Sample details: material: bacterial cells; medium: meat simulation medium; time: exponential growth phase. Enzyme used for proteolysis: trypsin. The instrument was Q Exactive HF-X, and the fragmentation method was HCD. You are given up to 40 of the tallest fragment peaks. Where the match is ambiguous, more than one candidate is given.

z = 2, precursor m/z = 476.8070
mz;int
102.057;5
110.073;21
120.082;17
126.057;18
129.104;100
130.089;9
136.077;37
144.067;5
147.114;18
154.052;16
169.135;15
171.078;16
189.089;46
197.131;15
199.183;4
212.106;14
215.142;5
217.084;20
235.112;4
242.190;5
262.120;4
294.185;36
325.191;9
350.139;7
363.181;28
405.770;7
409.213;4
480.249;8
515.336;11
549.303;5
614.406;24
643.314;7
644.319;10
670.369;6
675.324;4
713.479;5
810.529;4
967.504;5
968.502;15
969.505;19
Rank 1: AAPVVAIVGR
Confidence: 0.85
Modifications: none | Error: +13.5 ppm | Share of listed intensity explained: 8% | Bonds covered: 4 of 9 | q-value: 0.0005 | Neutral mass: 951.599 Da | Order not shown by the fragments: A6-R10
Matched peaks:
614.406: y_6
515.336: y_5
405.770: y_8^2+
713.479: y_7
810.529: y_8